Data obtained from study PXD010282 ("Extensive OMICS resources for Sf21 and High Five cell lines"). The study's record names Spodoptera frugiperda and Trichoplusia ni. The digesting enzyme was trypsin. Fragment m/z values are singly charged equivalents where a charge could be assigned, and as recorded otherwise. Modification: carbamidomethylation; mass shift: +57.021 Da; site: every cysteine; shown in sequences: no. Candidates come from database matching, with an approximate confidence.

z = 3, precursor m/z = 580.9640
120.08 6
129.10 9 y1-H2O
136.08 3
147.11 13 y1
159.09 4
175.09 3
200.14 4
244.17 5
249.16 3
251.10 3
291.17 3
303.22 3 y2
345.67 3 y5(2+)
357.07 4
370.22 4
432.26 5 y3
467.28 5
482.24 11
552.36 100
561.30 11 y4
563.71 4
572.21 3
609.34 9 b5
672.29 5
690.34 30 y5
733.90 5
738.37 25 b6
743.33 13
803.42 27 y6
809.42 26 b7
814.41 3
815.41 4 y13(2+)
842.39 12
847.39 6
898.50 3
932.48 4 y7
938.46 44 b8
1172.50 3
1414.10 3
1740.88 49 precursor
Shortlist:
#1 [Gln->pyro-Glu]-QLRDLEAELEEERK | 0.99
Mods: cyclisation to pyroglutamate on the N-terminus
Calculated monoisotopic mass: 1739.8690 Da
Mass error: +0.7 ppm
Bonds covered: 10 of 13
Precursor neutral mass: 1739.870 Da